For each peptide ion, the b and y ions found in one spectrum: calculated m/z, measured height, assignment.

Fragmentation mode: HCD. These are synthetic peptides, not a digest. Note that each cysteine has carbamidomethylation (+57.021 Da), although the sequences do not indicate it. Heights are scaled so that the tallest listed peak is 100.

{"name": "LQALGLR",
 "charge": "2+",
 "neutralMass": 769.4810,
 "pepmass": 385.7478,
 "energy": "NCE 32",
 "m_z": [529.346,242.150,657.404,458.309,345.224,175.119,313.187,288.203,229.658,329.206],
 "h": [100,25,23,21,20,19,6,3,2,2],
 "label": ["y_5+","b_2+","y_6+","y_4+","y_3+","y_1+","b_3+","y_2+","y_4++","y_6++"]}

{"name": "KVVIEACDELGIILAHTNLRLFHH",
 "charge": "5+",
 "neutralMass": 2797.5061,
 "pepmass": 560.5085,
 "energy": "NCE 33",
 "m_z": [156.077,679.876,623.334,736.418,440.323,569.366,547.983,587.815,821.470,640.403,327.239,491.281,822.473,585.677,453.586,519.286,293.136,1044.503,915.460,320.705,878.012,1037.564,228.171,579.297,800.433,285.186,553.288,528.976,415.892,792.960,667.034,936.516,392.212,1174.623,458.234,468.762,709.389,628.692],
 "h": [100,25,24,20,17,17,17,15,14,13,12,9,8,6,6,6,5,4,4,4,3,3,3,3,3,2,2,2,2,2,2,2,2,2,1,1,1,1],
 "label": ["y_1+","y_11++","y_10++","y_12++","b_4+","b_5+","y_14+++","y_9++","y_14++","b_6+","b_3+","y_12+++","y_6+","y_15+++","y_11+++","y_8++","y_2+","b_9+","b_8+","b_6++","y_15++","y_8+","b_2+","b_10++","b_7+","b_5++","y_4+","y_13+++","y_10+++","y_13++","y_17+++","y_7+","y_9+++","y_9+","b_8++","y_7++","y_5+","y_16+++"]}

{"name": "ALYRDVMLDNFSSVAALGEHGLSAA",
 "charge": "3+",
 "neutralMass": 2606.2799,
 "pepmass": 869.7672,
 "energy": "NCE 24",
 "m_z": [996.511,925.474,741.353,1182.611,1180.589,669.829,854.437,849.429,1191.583,1077.540,962.513,1224.105,841.914,1095.579,161.092,1124.047,933.975,713.345,877.433,1269.643,596.295,248.124,1338.651,718.388,539.273,1425.683,555.289,684.331],
 "h": [100,68,67,47,44,42,34,31,30,30,28,28,25,25,24,22,22,21,18,17,17,16,15,15,14,14,13,11],
 "label": ["y_11+","y_10+","y_8+","y_13+","b_22++","b_11++","y_9+","b_7+","b_10+","b_9+","b_8+","b_23++","b_15++","y_12+","y_2+","b_21++","b_17++","b_12++","b_16++","y_14+","b_10++","y_3+","b_11+","b_6+","b_9++","b_12+","y_6+","y_7+"]}

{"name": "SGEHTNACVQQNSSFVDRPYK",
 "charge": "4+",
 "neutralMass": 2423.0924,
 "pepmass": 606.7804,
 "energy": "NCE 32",
 "m_z": [606.804,697.290,857.321,147.113,678.357,777.425,563.330,626.253,1098.558,549.783,924.494,349.149,784.397,1011.526,670.833,407.229,411.162,429.164,506.267,1212.601,512.210,462.751,145.061,389.216],
 "h": [100,48,36,36,36,33,25,19,17,17,16,16,15,15,12,10,10,10,9,8,8,8,7,7],
 "label": ["y_10++","b_7+","b_8+","y_1+","y_5+","y_6+","y_4+","b_6+","y_9+","y_9++","y_7+","b_7++","y_13++","y_8+","y_11++","y_3+","b_4+","b_8++","y_8++","y_10+","b_5+","y_7++","b_2+","y_6++"]}